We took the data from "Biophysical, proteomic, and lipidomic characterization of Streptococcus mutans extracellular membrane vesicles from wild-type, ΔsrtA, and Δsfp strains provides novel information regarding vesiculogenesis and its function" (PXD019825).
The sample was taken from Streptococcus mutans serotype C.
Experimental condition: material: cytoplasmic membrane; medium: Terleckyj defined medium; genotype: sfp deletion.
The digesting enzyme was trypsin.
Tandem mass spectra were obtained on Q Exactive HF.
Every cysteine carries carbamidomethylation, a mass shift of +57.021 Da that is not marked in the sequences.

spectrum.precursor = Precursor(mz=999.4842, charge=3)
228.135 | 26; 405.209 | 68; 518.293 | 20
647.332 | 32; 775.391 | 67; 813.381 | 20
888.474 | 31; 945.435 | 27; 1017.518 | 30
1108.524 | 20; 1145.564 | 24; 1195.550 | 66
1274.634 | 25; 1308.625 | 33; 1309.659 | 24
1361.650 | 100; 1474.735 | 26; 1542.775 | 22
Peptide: QPEFTQVDLETSFLSEQEIQEITER (prob. 0.90)
Mods: none
Elemental formula: C130H202N32O49
Share of listed intensity explained: 75%
Source protein: Aspartate--tRNA ligase 2 (aspS2, Q8DRV9)
Protein's organism: Streptococcus mutans
Fragment matches:
228.135 | 26 (int. QV); 405.209 | 68 (y3); 518.293 | 20 (y4)
647.332 | 32 (y5); 775.391 | 67 (y6); 813.381 | 20 (b7-NH3)
888.474 | 31 (y7); 945.435 | 27 (b8); 1017.518 | 30 (y8)
1108.524 | 20 (?); 1145.564 | 24 (y9); 1195.550 | 66 (?)
1274.634 | 25 (y10); 1308.625 | 33 (?); 1309.659 | 24 (?)
1361.650 | 100 (y11); 1474.735 | 26 (y12); 1542.775 | 22 (?)